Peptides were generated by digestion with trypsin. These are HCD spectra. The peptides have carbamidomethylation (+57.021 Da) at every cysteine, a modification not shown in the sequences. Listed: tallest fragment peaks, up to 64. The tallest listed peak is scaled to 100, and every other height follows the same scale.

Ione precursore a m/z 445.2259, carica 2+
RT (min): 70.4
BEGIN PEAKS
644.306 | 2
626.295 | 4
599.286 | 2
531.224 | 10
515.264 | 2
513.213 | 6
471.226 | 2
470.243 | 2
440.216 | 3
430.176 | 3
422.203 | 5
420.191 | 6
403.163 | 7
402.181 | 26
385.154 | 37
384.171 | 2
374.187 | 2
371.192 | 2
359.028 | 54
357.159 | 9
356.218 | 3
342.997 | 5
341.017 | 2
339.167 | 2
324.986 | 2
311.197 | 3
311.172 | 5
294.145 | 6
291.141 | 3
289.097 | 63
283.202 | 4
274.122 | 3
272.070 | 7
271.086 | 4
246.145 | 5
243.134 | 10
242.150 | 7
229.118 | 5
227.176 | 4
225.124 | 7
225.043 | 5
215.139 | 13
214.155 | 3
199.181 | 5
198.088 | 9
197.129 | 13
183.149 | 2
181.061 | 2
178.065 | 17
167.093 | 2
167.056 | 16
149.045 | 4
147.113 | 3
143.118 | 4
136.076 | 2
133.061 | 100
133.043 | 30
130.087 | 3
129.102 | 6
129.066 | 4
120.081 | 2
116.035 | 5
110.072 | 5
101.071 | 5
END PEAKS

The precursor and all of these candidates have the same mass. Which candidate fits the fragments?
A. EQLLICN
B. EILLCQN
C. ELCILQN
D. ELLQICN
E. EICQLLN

Option E. b and y ions matched in the spectrum: 2 for A, 3 for B, 3 for C, 3 for D and 6 for E.

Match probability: 95%
Ions assigned: 101.071: imm(Q), 116.035: y1-NH3, 133.043: imm(C(cam)), 133.061: y1, 215.139: a2, 225.124: b2-H2O, 229.118: y2-NH3, 243.134: b2, 246.145: y2, 385.154: b3-H2O, 402.181: int ICQ, 403.163: b3, 513.213: b4-H2O, 515.264: int ICQL, 531.224: b4, 626.295: b5-H2O, 644.306: b5